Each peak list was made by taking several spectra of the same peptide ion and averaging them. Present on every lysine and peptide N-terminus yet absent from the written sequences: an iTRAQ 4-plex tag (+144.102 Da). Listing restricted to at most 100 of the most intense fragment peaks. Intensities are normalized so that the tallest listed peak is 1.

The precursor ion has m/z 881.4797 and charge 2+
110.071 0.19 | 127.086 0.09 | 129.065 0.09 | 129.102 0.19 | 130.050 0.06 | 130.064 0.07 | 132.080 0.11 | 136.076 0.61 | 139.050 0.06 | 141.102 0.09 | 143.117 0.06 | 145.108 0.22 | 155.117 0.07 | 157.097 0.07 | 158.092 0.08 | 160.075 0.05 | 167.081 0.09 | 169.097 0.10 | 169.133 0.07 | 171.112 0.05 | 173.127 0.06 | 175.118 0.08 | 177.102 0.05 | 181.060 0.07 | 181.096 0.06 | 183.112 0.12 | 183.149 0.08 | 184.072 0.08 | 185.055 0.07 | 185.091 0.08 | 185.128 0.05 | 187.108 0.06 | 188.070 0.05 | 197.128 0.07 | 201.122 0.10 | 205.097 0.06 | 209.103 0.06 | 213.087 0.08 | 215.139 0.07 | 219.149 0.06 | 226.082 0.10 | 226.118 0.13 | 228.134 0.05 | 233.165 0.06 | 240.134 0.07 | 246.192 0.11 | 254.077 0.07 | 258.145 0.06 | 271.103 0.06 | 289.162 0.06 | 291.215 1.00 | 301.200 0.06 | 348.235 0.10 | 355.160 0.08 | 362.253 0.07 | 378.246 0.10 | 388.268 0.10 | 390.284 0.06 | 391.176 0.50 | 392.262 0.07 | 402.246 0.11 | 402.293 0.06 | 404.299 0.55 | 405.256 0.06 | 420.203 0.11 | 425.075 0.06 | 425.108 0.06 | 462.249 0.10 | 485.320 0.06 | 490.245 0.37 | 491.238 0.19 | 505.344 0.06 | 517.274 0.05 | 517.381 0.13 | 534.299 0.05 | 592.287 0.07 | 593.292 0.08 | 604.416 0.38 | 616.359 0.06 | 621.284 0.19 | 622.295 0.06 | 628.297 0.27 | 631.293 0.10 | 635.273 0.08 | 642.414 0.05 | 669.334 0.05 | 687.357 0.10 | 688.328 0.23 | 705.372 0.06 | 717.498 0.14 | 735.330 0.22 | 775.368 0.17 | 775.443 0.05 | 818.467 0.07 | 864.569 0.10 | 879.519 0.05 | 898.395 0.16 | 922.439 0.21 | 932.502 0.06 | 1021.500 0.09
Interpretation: MDVMNYFISIIK
Probability correct: 99%
PTMs: only the fixed ones
Elemental formula: C76[13C]6H132N16[15N]2O20S2
Intensity explained: 41%
Bonds covered: 10 of 11
Annotated peaks: {"y1": 291.215, "imm Y": 136.076, "y2": 404.299, "b2": 391.176, "y4": 604.416, "b3": 490.245, "b5": 735.330, "whole tag": 145.108, "b4": 621.284, "b6": 898.395, "y5": 717.498, "y3": 517.381, "y6": 864.569, "a3": 462.249, "a4": 593.292, "b4 M+1": 622.295}

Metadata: The sample comes from Plasmodium falciparum. Ions fragmented via HCD.